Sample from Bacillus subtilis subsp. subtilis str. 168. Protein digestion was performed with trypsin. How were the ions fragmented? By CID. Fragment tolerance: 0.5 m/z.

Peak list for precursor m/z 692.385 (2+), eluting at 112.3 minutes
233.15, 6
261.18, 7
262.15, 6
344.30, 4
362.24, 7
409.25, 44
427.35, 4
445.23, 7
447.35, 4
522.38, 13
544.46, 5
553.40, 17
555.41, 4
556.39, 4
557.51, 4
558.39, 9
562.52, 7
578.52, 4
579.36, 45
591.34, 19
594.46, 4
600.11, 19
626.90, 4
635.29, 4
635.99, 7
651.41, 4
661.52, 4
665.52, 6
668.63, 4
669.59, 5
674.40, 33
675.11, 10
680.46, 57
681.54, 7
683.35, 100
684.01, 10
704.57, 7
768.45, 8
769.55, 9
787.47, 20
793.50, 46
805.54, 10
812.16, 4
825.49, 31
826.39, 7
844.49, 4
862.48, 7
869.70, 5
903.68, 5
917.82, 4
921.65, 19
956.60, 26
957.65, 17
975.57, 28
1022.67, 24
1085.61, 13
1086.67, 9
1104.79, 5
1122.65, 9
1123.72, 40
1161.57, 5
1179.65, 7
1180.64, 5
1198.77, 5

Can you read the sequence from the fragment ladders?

Precursor at m/z 692.385 and 2+, hence neutral mass 1382.755 Da.

y series, C-terminal end first, starting from the mass of water plus a proton (19.018):
y 409.25: +390.23 = a gap that this step does not resolve
y 522.38: +113.13 = L/I
y 579.36: +56.98 = G
y 680.46: +101.10 = T
y 793.50: +113.04 = L/I
y 921.65: +128.15 = K/Q
y 1022.67: +101.02 = T
y 1123.72: +101.05 = T
Beyond the last y ion, up to the whole peptide (MH+): 260.04 = a gap that may be E + M, or F + L/I, or L/I + M(+15.99), or P + Y (this step gives no order)

b ions read from the N-terminal end; the starting point is a proton (1.007):
b2 261.18: +260.17 = a gap that may be E + M, or F + L/I, or L/I + M(+15.99), or P + Y (this step gives no order)
b3 362.24: +101.06 = T
b5 591.34: +229.10 = a gap that may be D + N, or K/Q + T (this step gives no order)
b6 704.57: +113.23 = L/I
b7 805.54: +100.97 = T
b8 862.48: +56.94 = G
b9 975.57: +113.09 = L/I
b10 1122.65: +147.08 = F
Beyond the last b ion, up to the whole peptide (MH+, less water): 243.10 = a gap that may be D + K/Q, or E + N, or G + W, or R + S (this step gives no order)

Partial sequence: (260.17 Da)TT(K/Q)LTGLF(243.10 Da). L = Leu or Ile.

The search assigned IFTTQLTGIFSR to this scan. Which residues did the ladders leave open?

260.17 = IF (calculated 260.152)
243.10 = SR (calculated 243.133)
Peptide mass: 1382.756 Da (calculated).

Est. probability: 0.99
Fragment ions:
683.35 → prec-18(2+)
680.46 → y6
793.50 → y7
579.36 → y5
409.25 → y3
1123.72 → y10
975.57 → b9
1022.67 → y9
787.47 → b7-18
591.34 → b5
921.65 → y8
553.40 → y10-18(2+)
522.38 → y4
805.54 → b7
1122.65 → b10
635.99 → y11(2+)
704.57 → b6
681.54 → y6 isotope
362.24 → b3
445.23 → b4-18
261.18 → b2
862.48 → b8
233.15 → a2
1104.79 → b10-18
344.30 → b3-18
844.49 → b8-18